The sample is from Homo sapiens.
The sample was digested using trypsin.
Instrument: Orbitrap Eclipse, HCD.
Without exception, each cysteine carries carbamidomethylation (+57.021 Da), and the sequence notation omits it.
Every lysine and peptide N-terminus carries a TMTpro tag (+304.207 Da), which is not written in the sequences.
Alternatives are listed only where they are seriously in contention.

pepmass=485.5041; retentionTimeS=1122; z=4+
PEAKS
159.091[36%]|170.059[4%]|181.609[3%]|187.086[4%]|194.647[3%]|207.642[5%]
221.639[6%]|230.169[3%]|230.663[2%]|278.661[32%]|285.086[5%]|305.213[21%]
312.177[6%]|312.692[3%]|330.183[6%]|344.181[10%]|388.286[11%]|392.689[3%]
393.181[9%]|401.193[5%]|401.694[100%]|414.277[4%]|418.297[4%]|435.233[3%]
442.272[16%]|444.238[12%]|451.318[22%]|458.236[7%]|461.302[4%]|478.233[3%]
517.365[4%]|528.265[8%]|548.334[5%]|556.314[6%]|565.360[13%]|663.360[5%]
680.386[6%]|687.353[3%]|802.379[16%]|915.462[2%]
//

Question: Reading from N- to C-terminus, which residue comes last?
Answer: Lysine (K).

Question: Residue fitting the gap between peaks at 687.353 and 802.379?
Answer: The observed gap, 115.026, agrees with the residue mass of aspartate (D), 115.027.

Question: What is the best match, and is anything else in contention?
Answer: HNMDIGTWDNK [99%]

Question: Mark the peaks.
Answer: 159.091: imm W; 221.639: b1++; 278.661: b2++; 305.213: cleaved tag; 344.181: b3++; 392.689: b4-H2O++; 393.181: b4-NH3++; 401.694: b4++; 414.277: a1; 442.272: b1; 451.318: y1; 458.236: b5++; 478.233: b6-NH3++; 528.265: b7-H2O++; 548.334: y2-NH3; 556.314: b2; 565.360: y2; 663.360: y3-NH3; 680.386: y3; 687.353: b3; 802.379: b4; 915.462: b5

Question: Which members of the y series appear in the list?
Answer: y1, y2 and y3.